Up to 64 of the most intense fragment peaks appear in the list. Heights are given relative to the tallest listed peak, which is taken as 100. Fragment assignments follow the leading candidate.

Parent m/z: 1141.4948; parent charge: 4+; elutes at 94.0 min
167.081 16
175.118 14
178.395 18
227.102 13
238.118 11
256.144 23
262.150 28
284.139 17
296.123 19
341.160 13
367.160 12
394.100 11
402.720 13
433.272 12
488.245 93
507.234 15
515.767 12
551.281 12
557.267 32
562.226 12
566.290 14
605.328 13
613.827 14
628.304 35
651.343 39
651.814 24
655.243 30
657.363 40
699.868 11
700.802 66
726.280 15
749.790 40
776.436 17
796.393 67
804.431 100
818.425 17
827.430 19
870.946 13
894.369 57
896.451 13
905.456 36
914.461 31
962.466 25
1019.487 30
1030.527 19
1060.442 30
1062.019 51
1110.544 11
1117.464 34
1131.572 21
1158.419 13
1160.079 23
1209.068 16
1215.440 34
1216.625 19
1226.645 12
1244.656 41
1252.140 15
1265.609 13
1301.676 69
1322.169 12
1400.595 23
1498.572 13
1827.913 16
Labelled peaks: 175.118 = y1, 262.150 = y2, 488.245 = y4, 655.243 = y5, 726.280 = y6, 894.369 = y8, 1158.419 = y10, 1215.440 = y11, 1498.572 = y13, 749.790 = y13++, 433.272 = b1, 657.363 = b3, 804.431 = b4, 402.720 = b4++, 1030.527 = b6, 515.767 = b6++, 1131.572 = b7, 566.290 = b7++, 1244.656 = b8, 1301.676 = b9, 651.343 = b9++, 699.868 = b10++, 827.430 = b13++, 870.946 = b14++, 1827.913 = b15, 914.461 = b15++, 1209.068 = b20++, 1265.609 = b21++, 557.267 = y5-H3PO4, 628.304 = y6-H3PO4, 796.393 = y8-H3PO4, 1060.442 = y10-H3PO4, 1117.464 = y11-H3PO4, 1400.595 = y13-H3PO4, 700.802 = y13-H3PO4++, 1226.645 = b8-H2O, 613.827 = b8-H2O++, 818.425 = b13-H2O++, 905.456 = b15-H2O++, 1062.019 = b18-H3PO4++, 1110.544 = b19-H3PO4++, 1160.079 = b20-H3PO4++, 1216.625 = b21-H3PO4++, 1252.140 = b22-H3PO4++, 776.436 = a4, 227.102 = internal-PE, 256.144 = internal-PW-CO, 284.139 = internal-PW, 341.160 = internal-PWG, 394.100 = internal-PES[Phospho]
Top candidate: [TMTpro]-QSHFPETLGPPSASSPES[Phospho]PVLAAS[Phospho]PEPWGPS[Phospho]PAAS[Phospho]PESR, likely; alternatively [TMTpro]-QSHFPETLGPPSASS[Phospho]PESPVLAAS[Phospho]PEPWGPS[Phospho]PAAS[Phospho]PESR, unlikely
The peaks do not settle the modification site.
Organism: Homo sapiens

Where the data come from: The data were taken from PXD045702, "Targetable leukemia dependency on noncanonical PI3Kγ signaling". Organism of origin: Homo sapiens. The sample: extract: phosphopeptide enrichment (Fe-NTA). Proteolytic enzyme: trypsin. The spectra come from Orbitrap Fusion Lumos, and fragmentation was by HCD.